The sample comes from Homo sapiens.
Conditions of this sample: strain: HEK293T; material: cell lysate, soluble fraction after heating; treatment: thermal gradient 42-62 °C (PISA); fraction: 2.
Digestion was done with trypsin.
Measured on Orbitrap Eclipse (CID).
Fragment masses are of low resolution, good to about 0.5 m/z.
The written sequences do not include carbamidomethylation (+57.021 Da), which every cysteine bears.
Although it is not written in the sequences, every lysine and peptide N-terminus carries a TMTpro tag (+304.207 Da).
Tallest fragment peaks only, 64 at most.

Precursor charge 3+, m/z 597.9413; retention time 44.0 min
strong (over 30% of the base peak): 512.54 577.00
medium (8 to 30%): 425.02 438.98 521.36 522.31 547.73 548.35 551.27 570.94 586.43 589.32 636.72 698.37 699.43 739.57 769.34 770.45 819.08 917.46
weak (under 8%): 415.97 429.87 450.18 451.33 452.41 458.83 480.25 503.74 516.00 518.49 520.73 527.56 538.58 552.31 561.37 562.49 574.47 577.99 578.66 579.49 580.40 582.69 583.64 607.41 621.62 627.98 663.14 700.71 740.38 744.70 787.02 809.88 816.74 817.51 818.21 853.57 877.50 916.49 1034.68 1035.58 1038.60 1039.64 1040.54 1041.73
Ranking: {"TDW(diox)HM(ox)AFTGMSR": "90%"}
Modifications: dioxidation on W3 and oxidation on M5 | Formula: C70[13C]7H115N19[15N]2O24S2 | Calculated monoisotopic mass: 1790.8041 Da | Explained intensity: 32% | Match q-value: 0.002 | Taxon: Homo sapiens | Order not shown by the fragments: T1-D2, T8-R12
Fragment ions: {"438.98": "b4++", "458.83": "y8++", "512.54": "b5++", "521.36": "b2", "547.73": "b6++", "551.27": "y5", "552.31": "y5 iso1", "636.72": "y10++", "698.37": "y6", "739.57": "b3", "740.38": "b3 iso1", "769.34": "y7", "916.49": "y8"}